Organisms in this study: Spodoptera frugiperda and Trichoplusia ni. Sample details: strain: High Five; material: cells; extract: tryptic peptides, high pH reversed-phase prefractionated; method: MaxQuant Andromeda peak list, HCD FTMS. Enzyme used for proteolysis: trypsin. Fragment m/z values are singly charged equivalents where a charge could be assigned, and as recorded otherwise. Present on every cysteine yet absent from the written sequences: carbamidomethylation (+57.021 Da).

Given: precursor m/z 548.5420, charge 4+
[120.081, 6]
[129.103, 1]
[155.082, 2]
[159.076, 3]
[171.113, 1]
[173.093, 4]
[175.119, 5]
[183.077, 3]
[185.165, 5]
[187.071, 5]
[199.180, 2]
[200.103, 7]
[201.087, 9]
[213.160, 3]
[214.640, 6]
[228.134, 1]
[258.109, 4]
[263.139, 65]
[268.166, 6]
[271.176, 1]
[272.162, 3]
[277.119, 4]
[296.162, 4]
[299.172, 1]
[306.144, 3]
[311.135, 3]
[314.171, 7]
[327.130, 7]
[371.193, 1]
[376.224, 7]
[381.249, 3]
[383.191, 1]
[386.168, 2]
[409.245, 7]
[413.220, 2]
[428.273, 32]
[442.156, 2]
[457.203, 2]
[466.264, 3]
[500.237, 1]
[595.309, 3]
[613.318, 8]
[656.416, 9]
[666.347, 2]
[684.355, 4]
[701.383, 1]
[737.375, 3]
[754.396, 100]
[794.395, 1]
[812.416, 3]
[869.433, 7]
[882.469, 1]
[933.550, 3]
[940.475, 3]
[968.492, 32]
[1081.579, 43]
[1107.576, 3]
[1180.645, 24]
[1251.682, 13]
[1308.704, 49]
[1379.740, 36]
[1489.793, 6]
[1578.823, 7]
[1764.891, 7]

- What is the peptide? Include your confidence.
  EALLGEAQAGAVIVDPNDPRR
Match probability: 0.99
Other candidates: -

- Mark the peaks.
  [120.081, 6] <?>
[129.103, 1] <?>
[155.082, 2] <?>
[159.076, 3] <int(GE-CO)>
[171.113, 1] <int(LG)>
[173.093, 4] <a2>
[175.119, 5] <y1>
[183.077, 3] <b2-H2O>
[185.165, 5] <int(VI-CO)>
[187.071, 5] <int(GE)>
[199.180, 2] <?>
[200.103, 7] <int(AQ)>
[201.087, 9] <b2>
[213.160, 3] <int(VI)>
[214.640, 6] <y3^2>
[228.134, 1] <int(GAV)>
[258.109, 4] <int(GEA)>
[263.139, 65] <?>
[268.166, 6] <?>
[271.176, 1] <?>
[272.162, 3] <?>
[277.119, 4] <?>
[296.162, 4] <b3-H2O>
[299.172, 1] <int(AGAV)>
[306.144, 3] <?>
[311.135, 3] <?>
[314.171, 7] <b3>
[327.130, 7] <int(DPN)>
[371.193, 1] <int(LGEA)>
[376.224, 7] <?>
[381.249, 3] <?>
[383.191, 1] <?>
[386.168, 2] <int(GEAQ)>
[409.245, 7] <b4-H2O>
[413.220, 2] <?>
[428.273, 32] <y3>
[442.156, 2] <int(DPND)>
[457.203, 2] <?>
[466.264, 3] <b5-H2O>
[500.237, 1] <?>
[595.309, 3] <b6-H2O>
[613.318, 8] <b6>
[656.416, 9] <?>
[666.347, 2] <b7-H2O>
[684.355, 4] <b7>
[701.383, 1] <?>
[737.375, 3] <y6-NH3>
[754.396, 100] <y6>
[794.395, 1] <?>
[812.416, 3] <b8>
[869.433, 7] <?>
[882.469, 1] <?>
[933.550, 3] <?>
[940.475, 3] <b10>
[968.492, 32] <y8>
[1081.579, 43] <y9>
[1107.576, 3] <?>
[1180.645, 24] <y10>
[1251.682, 13] <y11>
[1308.704, 49] <y12>
[1379.740, 36] <y13>
[1489.793, 6] <y14-H2O>
[1578.823, 7] <y15>
[1764.891, 7] <y17>